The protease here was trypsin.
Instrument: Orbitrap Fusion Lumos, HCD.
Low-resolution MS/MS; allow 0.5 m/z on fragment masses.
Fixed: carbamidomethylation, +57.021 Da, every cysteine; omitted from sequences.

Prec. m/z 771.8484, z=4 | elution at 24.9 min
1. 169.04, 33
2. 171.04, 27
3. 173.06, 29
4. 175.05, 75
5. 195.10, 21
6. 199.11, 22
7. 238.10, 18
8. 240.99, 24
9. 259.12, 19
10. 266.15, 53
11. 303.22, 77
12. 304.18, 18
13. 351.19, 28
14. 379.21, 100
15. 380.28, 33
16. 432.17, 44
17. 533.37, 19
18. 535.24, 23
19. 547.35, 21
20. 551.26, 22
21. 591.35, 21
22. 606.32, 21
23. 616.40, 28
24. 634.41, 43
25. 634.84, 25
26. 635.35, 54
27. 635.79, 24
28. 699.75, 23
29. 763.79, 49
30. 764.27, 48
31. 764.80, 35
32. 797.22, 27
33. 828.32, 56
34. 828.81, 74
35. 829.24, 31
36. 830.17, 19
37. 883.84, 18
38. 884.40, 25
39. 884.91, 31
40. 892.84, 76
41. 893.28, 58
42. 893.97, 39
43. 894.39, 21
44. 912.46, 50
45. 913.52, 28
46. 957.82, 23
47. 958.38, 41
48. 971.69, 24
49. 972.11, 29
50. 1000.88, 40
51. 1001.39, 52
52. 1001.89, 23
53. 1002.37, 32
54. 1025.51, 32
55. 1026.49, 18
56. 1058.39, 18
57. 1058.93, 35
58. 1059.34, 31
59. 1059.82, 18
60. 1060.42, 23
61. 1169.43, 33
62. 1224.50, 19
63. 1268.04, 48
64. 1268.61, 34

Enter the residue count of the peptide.
A total of 27 residues.

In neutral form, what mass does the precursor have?
Take the m/z, subtract 1.00728, multiply what remains by 4, and you get 3083.364 Da.

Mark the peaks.
175.05 is y1, 303.22 is y2, 432.17 is y3, 547.35 is y4, 797.22 is y6, 1025.51 is y8, 591.35 is y9++, 1268.61 is y10, 634.84 is y10++, 763.79 is y12++, 828.81 is y13++, 892.84 is y14++, 957.82 is y15++, 1001.39 is y16++, 1058.93 is y17++, 971.69 is y25+++, 173.06 is b2, 551.26 is b6, 883.84 is y14-H2O++, 533.37 is b6-H2O, 1026.49 is y8 isotope

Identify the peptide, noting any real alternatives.
TAPPALPTGYDSEEEEESRPMSYDEKR (99%)

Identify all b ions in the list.
b2 and b6.

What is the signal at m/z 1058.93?
Peak m/z 1058.93 -> y17++: the last 17 residues (DSEEEEESRPMSYDEKR), charge 2+.

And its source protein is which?
Bromodomain-containing protein 2 (BRD2, P25440), residues 622 to 648.

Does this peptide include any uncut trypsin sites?
1 left uncut: after K26.